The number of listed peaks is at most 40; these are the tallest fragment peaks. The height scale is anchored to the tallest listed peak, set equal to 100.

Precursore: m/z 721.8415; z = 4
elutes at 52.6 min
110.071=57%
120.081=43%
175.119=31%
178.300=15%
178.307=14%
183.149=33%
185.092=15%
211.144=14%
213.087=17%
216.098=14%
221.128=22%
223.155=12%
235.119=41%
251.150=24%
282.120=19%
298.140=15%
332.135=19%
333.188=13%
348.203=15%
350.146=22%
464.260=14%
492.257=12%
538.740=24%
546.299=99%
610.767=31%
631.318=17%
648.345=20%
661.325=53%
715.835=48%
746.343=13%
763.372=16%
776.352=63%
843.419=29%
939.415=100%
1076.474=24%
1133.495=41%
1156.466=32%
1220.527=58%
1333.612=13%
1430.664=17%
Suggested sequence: DPHLK(+43.01)ELSQTFDPLSGHYDDGGVSAR (90%)
Modifications: carbamylation on K5
Chemical formula: C124H186N36O44
Explained intensity: 87%
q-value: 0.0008
Neutral mass: 2883.337 Da
Annotated peaks: 175.119 [y1], 333.188 [y3], 546.299 [y6], 661.325 [y7], 776.352 [y8], 939.415 [y9], 1076.474 [y10], 538.740 [y10++], 1133.495 [y11], 1220.527 [y12], 610.767 [y12++], 1333.612 [y13], 1430.664 [y14], 715.835 [y14++], 213.087 [b2], 350.146 [b3], 763.372 [b6], 332.135 [b3-H2O], 746.343 [b6-NH3], 185.092 [a2], 183.149 [internal PL-CO], 211.144 [internal PL], 216.098 [internal SQ], 223.155 [internal HL-CO], 235.119 [internal PH], 251.150 [internal HL], 282.120 [internal SGH], 348.203 [internal PHL], 492.257 [internal PLSGH], 648.345 [internal PHLK(+43.01)E], 110.071 [imm. H], 120.081 [imm. F]

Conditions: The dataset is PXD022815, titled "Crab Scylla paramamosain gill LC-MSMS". Organism of origin: Scylla paramamosain. Gill proteins extracted with 8 M urea and sonication, cleaned up, separated by SDS-PAGE in five fractions, in-gel trypsin digestion, fractions pooled; C18 nanoLC with 194 min gradient on Orbitrap Fusion Lumos, DDA HCD; MaxQuant LFQ. Protease for the digest: trypsin. Data were collected with HCD fragmentation on Orbitrap Fusion Lumos.